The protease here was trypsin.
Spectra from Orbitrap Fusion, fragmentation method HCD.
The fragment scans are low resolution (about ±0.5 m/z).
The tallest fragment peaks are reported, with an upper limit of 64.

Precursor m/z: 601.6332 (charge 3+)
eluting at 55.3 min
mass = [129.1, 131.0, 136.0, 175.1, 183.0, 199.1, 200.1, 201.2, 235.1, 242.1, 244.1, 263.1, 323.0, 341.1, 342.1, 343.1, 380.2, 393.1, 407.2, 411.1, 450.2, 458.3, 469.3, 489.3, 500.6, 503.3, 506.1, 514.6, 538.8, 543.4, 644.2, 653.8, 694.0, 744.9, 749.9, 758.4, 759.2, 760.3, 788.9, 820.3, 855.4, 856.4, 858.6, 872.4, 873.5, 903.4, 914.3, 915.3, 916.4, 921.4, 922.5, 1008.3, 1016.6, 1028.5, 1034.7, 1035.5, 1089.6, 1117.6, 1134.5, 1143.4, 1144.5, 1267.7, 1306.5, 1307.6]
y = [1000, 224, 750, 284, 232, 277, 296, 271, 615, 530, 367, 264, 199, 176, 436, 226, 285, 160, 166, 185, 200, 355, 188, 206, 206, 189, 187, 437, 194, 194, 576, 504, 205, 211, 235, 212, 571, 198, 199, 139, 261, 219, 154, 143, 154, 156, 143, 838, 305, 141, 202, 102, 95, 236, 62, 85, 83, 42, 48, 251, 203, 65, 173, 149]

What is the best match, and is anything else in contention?
GVIQVYDLGVDGHGMSR [0.99]

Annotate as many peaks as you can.
y1: 175.1
y3: 393.1
y4: 450.2
y6: 644.2
y7: 759.2
y9: 915.3
y9^2: 458.3
y10: 1028.5
y10^2: 514.6
y11: 1143.4
y12: 1306.5
y12^2: 653.8
y16^2: 873.5
a2: 129.1
a3: 242.1
b4-18 or y7^2: 380.2
y13^3 or a5: 469.3
y14-18^2 or b7-17: 758.4
imm. Y: 136.0
y7 iso1: 760.3
y9 iso1: 916.4
y11 iso1: 1144.5
y12 iso1: 1307.6

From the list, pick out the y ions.
y1, y3, y4, y6, y7, y9, y10, y11, y12 and y16.

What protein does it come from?
Nuclear pore complex protein Nup155 (nup155.L, Q7ZWL0), residues 292 to 308.

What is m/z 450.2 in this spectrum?
m/z 450.2 corresponds to y4, i.e. the last 4 residues (GMSR), charge 1+.

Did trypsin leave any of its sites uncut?
There are none.